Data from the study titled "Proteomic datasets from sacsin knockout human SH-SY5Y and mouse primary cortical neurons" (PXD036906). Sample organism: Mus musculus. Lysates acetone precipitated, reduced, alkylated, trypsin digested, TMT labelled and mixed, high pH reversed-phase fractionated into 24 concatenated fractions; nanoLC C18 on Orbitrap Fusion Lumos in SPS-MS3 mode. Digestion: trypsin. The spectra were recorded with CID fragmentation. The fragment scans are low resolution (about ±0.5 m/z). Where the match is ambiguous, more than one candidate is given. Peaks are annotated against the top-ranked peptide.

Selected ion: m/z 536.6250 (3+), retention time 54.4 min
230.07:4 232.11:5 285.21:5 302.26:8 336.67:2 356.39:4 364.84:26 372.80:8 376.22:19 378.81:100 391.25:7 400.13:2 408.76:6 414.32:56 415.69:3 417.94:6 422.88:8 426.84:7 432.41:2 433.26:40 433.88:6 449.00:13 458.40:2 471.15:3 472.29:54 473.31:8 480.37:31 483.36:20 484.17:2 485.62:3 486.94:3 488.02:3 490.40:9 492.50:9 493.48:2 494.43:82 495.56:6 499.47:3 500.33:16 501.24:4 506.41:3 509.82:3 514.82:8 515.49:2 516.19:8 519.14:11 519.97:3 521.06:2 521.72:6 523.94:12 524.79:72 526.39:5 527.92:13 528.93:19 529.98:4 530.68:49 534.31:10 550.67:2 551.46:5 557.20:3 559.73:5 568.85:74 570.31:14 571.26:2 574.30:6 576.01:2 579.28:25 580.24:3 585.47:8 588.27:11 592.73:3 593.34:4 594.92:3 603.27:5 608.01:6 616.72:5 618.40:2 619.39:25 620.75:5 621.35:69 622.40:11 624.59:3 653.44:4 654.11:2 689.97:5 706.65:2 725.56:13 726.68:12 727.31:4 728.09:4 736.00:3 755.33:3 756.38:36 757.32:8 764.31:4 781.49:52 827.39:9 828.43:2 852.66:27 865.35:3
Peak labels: 376.22 = y1, 378.81 = b4²⁺, 414.32 = b5²⁺, 433.26 = y2, 472.29 = b2, 473.31 = b2 isotope, 494.43 = b6²⁺, 528.93 = b7-H2O²⁺, 530.68 = p-H2O³⁺, 534.31 = y3, 568.85 = y8²⁺, 579.28 = b8-H2O²⁺, 588.27 = b8²⁺, 619.39 = b3, 621.35 = y4, 622.40 = y4 isotope, 756.38 = b4, 757.32 = b4 isotope, 781.49 = y5, 827.39 = b5, 828.43 = b5 isotope
Rank 1: [TMT6plex]-LEFHAC[Carbamidomethyl]STGK[TMT6plex] (high)
Mods: a TMT 6/10/11-plex tag on the N-terminus, carbamidomethylation on C6 and a TMT 6/10/11-plex tag on K10
Calculated monoisotopic mass: 1606.8543 Da
Cleavages seen: 8 of 9
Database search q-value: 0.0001
Protein: Testican-1 (Spock1, Q62288)
Position in protein: 164-173
Species: Mus musculus
Measured neutral mass: 1606.853 Da
Stretches of unproven order: L1-E2